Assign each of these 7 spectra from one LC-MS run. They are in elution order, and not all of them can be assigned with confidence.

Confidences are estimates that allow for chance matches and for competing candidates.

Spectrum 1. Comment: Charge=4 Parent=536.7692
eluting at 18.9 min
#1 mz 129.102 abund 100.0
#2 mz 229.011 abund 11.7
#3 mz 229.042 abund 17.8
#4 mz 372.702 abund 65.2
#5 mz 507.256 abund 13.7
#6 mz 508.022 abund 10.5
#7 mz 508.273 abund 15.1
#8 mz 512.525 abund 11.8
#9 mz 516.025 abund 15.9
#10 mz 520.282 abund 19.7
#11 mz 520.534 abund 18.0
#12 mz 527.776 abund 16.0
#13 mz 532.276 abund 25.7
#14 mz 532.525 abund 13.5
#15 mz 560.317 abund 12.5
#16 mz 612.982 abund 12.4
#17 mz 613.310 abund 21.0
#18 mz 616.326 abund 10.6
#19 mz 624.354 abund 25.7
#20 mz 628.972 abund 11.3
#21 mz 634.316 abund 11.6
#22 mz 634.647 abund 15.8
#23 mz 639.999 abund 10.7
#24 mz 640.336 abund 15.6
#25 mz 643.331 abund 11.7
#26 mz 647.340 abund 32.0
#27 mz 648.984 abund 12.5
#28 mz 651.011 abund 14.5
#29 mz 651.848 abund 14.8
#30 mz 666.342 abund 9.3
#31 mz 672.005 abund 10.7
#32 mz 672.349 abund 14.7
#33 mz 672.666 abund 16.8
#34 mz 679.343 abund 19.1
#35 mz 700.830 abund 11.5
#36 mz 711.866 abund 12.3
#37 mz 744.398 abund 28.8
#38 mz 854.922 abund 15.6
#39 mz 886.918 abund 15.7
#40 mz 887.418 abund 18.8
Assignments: 372.702 (y7 2+) | 507.256 (y10 2+) | 532.276 (precursor-H2O 4+) | 532.525 (precursor-H2O 4+ iso1) | 560.317 (y5) | 624.354 (b6-H3PO4) | 634.316 (b12-H2O 2+) | 643.331 (b12 2+) | 647.340 (y6) | 648.984 (y18 3+) | 651.848 (b13-H3PO4 2+) | 672.666 (y19 3+) | 700.830 (b13 2+) | 711.866 (y14 2+) | 744.398 (y7)
Suggested sequence: KAANRT[Phospho]PPKSPGDPSKDRAA (leaning, 70%) / KAANRTPPKS[Phospho]PGDPSKDRAA (doubtful, 15%)
The doubt is over which residue is modified.

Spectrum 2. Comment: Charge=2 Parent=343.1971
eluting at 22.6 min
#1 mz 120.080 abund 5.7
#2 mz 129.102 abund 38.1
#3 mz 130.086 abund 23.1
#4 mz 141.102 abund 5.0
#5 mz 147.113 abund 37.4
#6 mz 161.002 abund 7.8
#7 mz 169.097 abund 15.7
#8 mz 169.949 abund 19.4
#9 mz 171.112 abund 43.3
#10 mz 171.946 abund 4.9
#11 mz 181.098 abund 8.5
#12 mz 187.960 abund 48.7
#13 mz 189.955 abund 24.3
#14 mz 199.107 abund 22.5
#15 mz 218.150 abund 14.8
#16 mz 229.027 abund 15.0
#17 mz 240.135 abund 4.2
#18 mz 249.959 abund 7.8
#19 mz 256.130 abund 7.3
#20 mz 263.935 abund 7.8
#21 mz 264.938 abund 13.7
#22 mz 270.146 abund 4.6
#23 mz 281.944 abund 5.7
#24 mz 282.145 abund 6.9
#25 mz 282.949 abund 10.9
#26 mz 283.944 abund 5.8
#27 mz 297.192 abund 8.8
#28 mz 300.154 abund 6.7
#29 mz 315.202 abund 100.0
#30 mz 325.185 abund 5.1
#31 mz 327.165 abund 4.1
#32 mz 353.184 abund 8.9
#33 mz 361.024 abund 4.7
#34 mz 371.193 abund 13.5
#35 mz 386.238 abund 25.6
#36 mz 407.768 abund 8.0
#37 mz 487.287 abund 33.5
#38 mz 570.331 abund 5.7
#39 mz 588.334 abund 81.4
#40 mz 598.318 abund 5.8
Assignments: 129.102 (y1-H2O) | 130.086 (y1-NH3) | 141.102 (internal AP-CO) | 147.113 (y1) | 169.097 (internal AP) | 171.112 (a2) | 181.098 (b2-H2O) | 199.107 (b2) | 218.150 (y2) | 240.135 (internal APA) | 270.146 (internal TAP) | 282.145 (b3-H2O) | 297.192 (y3-H2O) | 300.154 (b3) | 315.202 (y3) | 353.184 (b4-H2O) | 371.193 (b4) | 386.238 (y4) | 487.287 (y5) | 588.334 (y6)
Suggested sequence: PTTAPAK (confident, 99%)
Mods: none
Explained intensity: 70%
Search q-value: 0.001
Order not shown by the fragments: none

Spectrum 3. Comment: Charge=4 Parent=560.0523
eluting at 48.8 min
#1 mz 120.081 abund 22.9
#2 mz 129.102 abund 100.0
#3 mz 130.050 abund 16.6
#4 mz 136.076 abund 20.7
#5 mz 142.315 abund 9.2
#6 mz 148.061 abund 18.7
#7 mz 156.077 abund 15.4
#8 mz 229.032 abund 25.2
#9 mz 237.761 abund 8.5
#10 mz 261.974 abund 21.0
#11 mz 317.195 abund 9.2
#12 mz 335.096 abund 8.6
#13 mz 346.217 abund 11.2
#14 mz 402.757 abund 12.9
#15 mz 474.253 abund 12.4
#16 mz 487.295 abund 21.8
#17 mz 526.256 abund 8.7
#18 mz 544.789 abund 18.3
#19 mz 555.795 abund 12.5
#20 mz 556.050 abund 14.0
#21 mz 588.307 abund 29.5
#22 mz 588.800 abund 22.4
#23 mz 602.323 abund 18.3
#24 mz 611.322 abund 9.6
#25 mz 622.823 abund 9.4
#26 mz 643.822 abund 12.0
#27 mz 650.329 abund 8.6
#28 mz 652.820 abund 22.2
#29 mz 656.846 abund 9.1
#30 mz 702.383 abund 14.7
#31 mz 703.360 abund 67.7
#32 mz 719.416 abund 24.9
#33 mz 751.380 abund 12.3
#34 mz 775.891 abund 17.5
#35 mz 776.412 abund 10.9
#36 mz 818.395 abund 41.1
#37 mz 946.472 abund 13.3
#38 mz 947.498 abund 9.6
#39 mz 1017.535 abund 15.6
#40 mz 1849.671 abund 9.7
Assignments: 120.081 (Imm-F) | 317.195 (y3) | 487.295 (y5) | 544.789 (y11 2+) | 555.795 (precursor-NH3 4+) | 556.050 (precursor-NH3 4+ iso1) | 588.307 (y12 2+) | 602.323 (y6) | 643.822 (y13-H2O 2+) | 652.820 (y13 2+) | 702.383 (b6-NH3) | 703.360 (y7) | 719.416 (b6) | 751.380 (y15-NH3 2+) | 818.395 (y8) | 1017.535 (y10)
Suggested sequence: KSRFTVLTESAAKN[Deamidated]TDAVRAA (confident, 98%)
Mods: deamidation on N14
Explained intensity: 47%
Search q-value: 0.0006
Order not shown by the fragments: K1-V6, L7-T8, A12-K13, A17-V18, R19-A21

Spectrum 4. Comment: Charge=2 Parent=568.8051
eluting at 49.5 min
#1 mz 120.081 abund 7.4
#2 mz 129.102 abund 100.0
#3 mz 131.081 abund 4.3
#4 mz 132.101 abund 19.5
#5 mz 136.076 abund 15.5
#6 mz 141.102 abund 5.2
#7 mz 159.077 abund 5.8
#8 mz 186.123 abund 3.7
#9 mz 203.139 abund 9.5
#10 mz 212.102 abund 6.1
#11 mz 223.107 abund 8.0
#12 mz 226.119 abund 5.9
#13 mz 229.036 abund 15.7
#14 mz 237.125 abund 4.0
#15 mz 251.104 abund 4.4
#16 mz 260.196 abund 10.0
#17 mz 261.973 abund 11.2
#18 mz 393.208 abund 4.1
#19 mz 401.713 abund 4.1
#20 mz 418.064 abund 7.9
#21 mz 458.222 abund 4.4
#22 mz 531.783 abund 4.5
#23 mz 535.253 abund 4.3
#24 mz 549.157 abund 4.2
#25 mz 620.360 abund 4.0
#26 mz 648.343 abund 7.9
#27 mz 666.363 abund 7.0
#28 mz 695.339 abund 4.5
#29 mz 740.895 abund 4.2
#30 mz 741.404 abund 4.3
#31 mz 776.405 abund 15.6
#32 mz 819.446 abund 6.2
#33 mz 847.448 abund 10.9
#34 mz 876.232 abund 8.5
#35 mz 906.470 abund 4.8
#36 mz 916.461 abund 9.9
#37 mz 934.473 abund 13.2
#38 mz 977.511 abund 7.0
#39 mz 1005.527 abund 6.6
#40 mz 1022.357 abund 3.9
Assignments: 132.101 (y1) | 136.076 (Imm-Y) | 203.139 (y2) | 223.107 (a2) | 251.104 (b2) | 535.253 (b5) | 648.343 (b6) | 776.405 (b7) | 819.446 (a8) | 847.448 (b8) | 916.461 (b9-H2O) | 934.473 (b9) | 977.511 (a10) | 1005.527 (b10)
Suggested sequence: SYGRALQASAL (confident, 99%)
Mods: none
Explained intensity: 36%
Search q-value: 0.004
Order not shown by the fragments: S1-Y2, G3-A5

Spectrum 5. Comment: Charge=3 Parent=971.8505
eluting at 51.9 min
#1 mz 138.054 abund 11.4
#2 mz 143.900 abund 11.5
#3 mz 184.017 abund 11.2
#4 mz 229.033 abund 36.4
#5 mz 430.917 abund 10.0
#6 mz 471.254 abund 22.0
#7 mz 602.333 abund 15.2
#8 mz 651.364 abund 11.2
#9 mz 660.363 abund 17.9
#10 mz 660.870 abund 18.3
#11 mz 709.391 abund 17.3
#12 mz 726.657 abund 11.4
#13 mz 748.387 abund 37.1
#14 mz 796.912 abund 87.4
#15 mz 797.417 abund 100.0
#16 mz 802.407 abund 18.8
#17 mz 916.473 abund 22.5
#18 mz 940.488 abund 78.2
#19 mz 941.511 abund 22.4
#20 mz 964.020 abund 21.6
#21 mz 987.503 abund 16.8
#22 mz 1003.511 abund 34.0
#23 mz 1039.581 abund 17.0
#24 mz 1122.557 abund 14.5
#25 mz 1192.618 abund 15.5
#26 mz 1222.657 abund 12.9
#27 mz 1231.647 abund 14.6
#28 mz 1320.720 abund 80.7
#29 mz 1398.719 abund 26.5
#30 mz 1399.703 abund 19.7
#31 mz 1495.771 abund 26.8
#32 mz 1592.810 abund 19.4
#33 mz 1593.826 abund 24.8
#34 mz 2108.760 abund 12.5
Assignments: 471.254 (y4) | 602.333 (b11-H2O 2+) | 660.870 (b12 2+) | 709.391 (b13 2+) | 748.387 (y16 2+) | 796.912 (y17 2+) | 797.417 (y17 2+ iso1) | 802.407 (y7) | 916.473 (y9) | 987.503 (y10) | 1320.720 (b12) | 1398.719 (y15) | 1495.771 (y16) | 1592.810 (y17) | 1593.826 (y17 iso1)
Suggested sequence: KPQLAQKPSQDVPPPATAAAGGPPHPQLN via the M+1 peak (fairly confident, 90%)
Mods: none
Explained intensity: 58%
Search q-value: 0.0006
Order not shown by the fragments: K1-V12, P15-A19, P23-H25, P26-N29

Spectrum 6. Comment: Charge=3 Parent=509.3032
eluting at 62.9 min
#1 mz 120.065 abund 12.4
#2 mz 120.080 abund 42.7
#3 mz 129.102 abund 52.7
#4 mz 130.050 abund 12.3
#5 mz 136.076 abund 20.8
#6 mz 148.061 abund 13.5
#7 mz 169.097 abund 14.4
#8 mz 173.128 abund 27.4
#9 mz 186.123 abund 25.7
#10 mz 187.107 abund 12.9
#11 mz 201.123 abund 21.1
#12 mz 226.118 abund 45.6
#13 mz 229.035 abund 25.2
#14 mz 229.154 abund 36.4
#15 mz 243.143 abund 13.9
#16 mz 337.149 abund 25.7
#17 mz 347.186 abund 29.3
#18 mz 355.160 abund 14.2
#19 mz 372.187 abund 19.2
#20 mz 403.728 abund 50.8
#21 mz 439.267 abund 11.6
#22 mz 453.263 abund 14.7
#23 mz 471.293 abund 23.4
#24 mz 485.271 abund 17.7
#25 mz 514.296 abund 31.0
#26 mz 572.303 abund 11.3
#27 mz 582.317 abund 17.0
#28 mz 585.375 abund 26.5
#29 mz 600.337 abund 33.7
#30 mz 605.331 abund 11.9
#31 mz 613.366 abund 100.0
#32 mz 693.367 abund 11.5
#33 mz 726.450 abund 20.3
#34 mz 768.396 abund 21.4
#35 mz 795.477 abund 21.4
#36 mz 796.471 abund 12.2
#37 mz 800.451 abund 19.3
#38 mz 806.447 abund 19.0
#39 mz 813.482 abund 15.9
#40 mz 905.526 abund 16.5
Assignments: 229.154 (y2) | 372.187 (internal EGK[Carbamidomethyl]) | 471.293 (y4) | 485.271 (internal LEGK[Carbamidomethyl]) | 514.296 (b6) | 582.317 (y5-H2O) | 585.375 (a7) | 600.337 (y5) | 613.366 (b7) | 726.450 (b8) | 795.477 (b9-H2O) | 800.451 (y7) | 813.482 (b9)
Suggested sequence: KLGGSAVISLEGK[Carbamidomethyl]PL (leaning, 70%)

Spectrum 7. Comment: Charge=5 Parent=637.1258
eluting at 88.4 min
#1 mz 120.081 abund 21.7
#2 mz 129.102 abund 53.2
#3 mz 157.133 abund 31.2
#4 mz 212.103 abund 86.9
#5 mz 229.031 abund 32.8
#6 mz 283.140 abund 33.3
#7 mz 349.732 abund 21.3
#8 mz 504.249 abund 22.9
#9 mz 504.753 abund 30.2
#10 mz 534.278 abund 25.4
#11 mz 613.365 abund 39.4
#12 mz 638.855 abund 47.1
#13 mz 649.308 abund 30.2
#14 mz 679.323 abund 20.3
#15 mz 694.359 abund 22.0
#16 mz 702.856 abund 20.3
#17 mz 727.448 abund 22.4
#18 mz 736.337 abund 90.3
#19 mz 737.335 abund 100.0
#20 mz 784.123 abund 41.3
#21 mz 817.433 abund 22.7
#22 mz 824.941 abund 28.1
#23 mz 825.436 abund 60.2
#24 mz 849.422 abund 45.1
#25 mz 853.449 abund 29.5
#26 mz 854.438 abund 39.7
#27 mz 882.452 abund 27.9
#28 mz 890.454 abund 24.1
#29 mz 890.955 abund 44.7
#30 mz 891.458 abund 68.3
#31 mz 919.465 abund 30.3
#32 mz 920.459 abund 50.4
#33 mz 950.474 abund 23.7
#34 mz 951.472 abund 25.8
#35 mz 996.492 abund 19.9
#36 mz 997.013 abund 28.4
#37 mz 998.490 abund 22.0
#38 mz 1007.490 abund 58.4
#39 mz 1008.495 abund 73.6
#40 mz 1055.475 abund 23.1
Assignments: 129.102 (b2 2+) | 283.140 (internal PNA) | 504.249 (y9 2+) | 534.278 (y4) | 613.365 (b6) | 649.308 (y5) | 736.337 (y6) | 824.941 (b16 2+) | 849.422 (y7) | 890.454 (b17 2+) | 890.955 (b17 2+ iso1) | 891.458 (b17 2+ iso2) | 920.459 (y8) | 1007.490 (y9) | 1008.495 (y9 iso1)
Suggested sequence: KKVADALTNAVAHVDDMPNALSALSDLHAH[Carbamidomethyl] (doubtful, 20%) / KKVADALTNAVAHVDDMPNALSALSDLH[Carbamidomethyl]AH (doubtful, 20%)
The doubt is over which residue is modified.

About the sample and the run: Sample source (organism): Homo sapiens. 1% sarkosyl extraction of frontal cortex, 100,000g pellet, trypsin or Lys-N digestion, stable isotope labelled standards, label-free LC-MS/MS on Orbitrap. The sample: material: frontal cortex; clinical group: Alzheimer's disease. The peptides come from proteins digested with Lys-N. Instrument: Orbitrap Eclipse, HCD.